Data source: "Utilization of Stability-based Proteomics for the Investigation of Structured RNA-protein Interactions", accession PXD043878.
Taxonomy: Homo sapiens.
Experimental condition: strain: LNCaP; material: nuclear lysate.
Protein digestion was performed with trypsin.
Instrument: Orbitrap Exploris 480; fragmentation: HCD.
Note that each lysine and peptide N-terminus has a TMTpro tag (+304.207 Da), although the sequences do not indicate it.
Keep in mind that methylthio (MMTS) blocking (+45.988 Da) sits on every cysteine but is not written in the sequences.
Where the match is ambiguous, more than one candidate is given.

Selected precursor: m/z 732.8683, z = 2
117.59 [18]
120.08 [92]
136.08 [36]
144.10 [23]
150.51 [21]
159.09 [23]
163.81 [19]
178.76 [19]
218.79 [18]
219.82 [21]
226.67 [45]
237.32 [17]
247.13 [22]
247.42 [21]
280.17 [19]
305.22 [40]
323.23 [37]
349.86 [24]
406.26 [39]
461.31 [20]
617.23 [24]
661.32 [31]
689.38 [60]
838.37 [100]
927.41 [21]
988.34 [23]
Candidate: TPADCPVIAID [fair]
Ions assigned: {"y2": 247.13, "b1": 406.26, "b4": 689.38, "b5": 838.37, "cleaved tag": 305.22}